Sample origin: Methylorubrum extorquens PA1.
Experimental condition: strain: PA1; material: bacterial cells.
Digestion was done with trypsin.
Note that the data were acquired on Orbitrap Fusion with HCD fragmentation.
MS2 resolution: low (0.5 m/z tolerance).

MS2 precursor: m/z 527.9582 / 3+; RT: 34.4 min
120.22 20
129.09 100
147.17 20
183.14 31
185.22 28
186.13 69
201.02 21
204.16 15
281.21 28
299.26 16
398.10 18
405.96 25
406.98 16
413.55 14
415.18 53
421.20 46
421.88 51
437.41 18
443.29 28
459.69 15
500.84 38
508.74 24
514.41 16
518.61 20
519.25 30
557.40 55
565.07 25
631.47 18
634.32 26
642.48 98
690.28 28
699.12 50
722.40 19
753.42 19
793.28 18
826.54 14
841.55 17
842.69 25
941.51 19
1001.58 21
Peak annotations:
147.17: y1+
204.16: y2+
519.25: y5+
634.32: y6+
443.29: y8++
500.84: y9++
557.40: y10++
642.48: y12++
699.12: y13++
186.13: b2+
299.26: b3+
129.09: y1-H2O+
281.21: b3-H2O+
First choice: GKIGLIDNHDITTGK [99%]
Mods: none
Calculated monoisotopic mass: 1580.8522 Da
Bond coverage: 9 of 14
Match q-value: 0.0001
Precursor neutral mass: 1580.853 Da